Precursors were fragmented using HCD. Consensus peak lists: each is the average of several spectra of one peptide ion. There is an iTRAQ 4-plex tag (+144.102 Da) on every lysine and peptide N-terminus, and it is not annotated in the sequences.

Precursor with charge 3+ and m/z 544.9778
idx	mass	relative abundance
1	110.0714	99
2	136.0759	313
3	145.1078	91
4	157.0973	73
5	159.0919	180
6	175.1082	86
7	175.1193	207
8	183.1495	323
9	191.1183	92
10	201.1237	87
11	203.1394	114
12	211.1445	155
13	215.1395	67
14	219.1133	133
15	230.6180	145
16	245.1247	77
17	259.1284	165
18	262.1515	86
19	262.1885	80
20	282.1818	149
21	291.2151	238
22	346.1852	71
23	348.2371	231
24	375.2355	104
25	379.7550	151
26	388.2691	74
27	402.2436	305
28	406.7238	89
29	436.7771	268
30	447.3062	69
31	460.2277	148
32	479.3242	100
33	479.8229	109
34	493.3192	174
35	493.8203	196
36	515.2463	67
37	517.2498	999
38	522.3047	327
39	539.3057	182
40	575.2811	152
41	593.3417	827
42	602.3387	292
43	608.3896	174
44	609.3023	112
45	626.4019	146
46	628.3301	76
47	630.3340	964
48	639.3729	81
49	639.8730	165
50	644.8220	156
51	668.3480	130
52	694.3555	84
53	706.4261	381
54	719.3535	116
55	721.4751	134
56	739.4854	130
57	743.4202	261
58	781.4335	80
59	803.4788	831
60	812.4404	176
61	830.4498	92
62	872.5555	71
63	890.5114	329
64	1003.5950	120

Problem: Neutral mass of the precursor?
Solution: 1631.912 Da, i.e. (m/z − 1.00728) × 3.

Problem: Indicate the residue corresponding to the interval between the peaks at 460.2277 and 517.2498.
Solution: The residue mass of glycine (G) is 57.0215, which matches the gap of 57.0221.

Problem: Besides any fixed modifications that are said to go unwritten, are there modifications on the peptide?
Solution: The answer is no.

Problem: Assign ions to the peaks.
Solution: cleaved tag at 145.1078; y1 at 175.1193; internal PL-CO at 183.1495; internal AF-CO at 191.1183; internal LS at 201.1237; internal PL at 211.1445; internal AF at 219.1133; y2-NH3 at 245.1247; y2 at 262.1515; internal PLA at 282.1818; b2 at 346.1852; y3 at 375.2355; y7²⁺ at 402.2436; b3 at 460.2277; b4 at 517.2498; y4 at 522.3047; p-NH3³⁺ at 539.3057; y5 at 593.3417; a5 at 602.3387; b5 at 630.3340; y6 at 706.4261; b6 at 743.4202; y7 at 803.4788; b7-H2O at 812.4404; b7 at 830.4498; y8 at 890.5114; y9 at 1003.5950

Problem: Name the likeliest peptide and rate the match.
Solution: {"SNNGLLSPLAFISR": 0.99}

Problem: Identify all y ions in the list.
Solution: y1, y2, y3, y4, y5, y6, y7, y8 and y9.

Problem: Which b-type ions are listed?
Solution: b2, b3, b4, b5, b6 and b7.

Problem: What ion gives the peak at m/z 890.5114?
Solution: The ion observed at m/z 890.5114 is y8. It represents the last 8 residues (SPLAFISR), charge 1+.